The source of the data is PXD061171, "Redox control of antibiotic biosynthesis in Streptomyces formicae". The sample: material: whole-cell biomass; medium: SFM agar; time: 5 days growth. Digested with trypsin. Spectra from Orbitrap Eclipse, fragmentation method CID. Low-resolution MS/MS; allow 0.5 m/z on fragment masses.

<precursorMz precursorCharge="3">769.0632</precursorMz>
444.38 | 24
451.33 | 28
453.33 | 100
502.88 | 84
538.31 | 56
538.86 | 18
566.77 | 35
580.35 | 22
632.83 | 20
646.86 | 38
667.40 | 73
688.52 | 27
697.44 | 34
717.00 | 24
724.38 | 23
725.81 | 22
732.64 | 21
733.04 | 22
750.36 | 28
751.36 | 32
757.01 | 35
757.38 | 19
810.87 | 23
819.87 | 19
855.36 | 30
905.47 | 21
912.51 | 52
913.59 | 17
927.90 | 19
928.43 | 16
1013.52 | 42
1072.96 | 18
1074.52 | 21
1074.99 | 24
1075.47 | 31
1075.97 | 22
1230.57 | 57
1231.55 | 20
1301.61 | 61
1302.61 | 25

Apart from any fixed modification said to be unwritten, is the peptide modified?
Yes; a TMTpro tag on the N-terminus, carbamidomethylation on C10 and a TMTpro tag on K17.

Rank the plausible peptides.
[TMTpro]-AAGYTHVAGC[Carbamidomethyl]TGSTSEK[TMTpro] [almost certain]

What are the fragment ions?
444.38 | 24 none
451.33 | 28 y1
453.33 | 100 b6^2+
502.88 | 84 b7^2+
538.31 | 56 b8^2+
538.86 | 18 none
566.77 | 35 b9^2+
580.35 | 22 y2
632.83 | 20 none
646.86 | 38 b10^2+
667.40 | 73 y3
688.52 | 27 b11-H2O^2+
697.44 | 34 b11^2+
717.00 | 24 b12-H2O^2+
724.38 | 23 none
725.81 | 22 b12^2+
732.64 | 21 none
733.04 | 22 none
750.36 | 28 b5-H2O or y4-H2O
751.36 | 32 none
757.01 | 35 none
757.38 | 19 none
810.87 | 23 b14-H2O^2+ or y13-H2O^2+
819.87 | 19 y13^2+ or b14^2+
855.36 | 30 y5
905.47 | 21 b6
912.51 | 52 y6
913.59 | 17 y6 isotope
927.90 | 19 b16^2+
928.43 | 16 none
1013.52 | 42 y7
1072.96 | 18 none
1074.52 | 21 none
1074.99 | 24 none
1075.47 | 31 b8
1075.97 | 22 none
1230.57 | 57 y9
1231.55 | 20 y9 isotope
1301.61 | 61 y10
1302.61 | 25 y10 isotope

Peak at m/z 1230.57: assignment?
Assignment for m/z 1230.57: y9, i.e. the last 9 residues (GCTGSTSEK), charge 1+.

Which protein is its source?
Cobalt-precorrin-5B C(1)-methyltransferase (cbiD, A0A291QI01), residues 211 to 227.